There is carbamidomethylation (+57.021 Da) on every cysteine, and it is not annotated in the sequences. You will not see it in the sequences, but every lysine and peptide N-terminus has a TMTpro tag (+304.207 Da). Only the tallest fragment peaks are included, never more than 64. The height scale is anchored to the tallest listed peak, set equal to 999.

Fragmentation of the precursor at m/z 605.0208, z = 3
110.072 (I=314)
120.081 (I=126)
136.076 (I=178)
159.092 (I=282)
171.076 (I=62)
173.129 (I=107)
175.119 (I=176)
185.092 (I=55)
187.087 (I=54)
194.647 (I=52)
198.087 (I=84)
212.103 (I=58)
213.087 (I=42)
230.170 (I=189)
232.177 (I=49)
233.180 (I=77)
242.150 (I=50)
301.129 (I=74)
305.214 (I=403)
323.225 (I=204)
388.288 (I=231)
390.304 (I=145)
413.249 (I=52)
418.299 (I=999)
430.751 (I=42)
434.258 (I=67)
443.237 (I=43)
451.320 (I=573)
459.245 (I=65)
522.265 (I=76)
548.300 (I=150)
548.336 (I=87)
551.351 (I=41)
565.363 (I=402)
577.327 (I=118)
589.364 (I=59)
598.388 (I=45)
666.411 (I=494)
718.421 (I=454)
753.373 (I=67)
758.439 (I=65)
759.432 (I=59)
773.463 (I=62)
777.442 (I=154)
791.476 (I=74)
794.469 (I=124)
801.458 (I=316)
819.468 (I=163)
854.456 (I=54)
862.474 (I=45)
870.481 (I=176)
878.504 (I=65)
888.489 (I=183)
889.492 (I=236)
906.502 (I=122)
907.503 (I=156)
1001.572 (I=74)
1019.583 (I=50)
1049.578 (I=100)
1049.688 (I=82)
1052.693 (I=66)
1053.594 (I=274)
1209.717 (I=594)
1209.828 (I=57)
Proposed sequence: IWNTSLQTNK
Estimated probability: 99%
Explained intensity: 52%; Bonds covered: 8 of 9; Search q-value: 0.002; Species: Python bivittatus
Peak assignments: 159.092 imm W; 242.150 int LQ; 301.129 int WN; 305.214 tag ion; 390.304 a1; 418.299 b1; 451.320 y1; 548.336 y2-NH3; 565.363 y2; 666.411 y3; 718.421 b3; 777.442 y4-NH3; 791.476 a4; 794.469 y4; 801.458 b4-H2O; 819.468 b4; 878.504 a5; 888.489 b5-H2O; 906.502 b5; 1001.572 b6-H2O; 1019.583 b6

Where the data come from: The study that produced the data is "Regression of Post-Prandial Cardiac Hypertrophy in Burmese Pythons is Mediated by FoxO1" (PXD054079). The sample was prepared from Python bivittatus. The proteins underwent trypsin digestion. Acquisition was done on Q Exactive HF-X. Peaks come from MaxQuant's processed lists, in which most multiply charged fragments are given as 1+.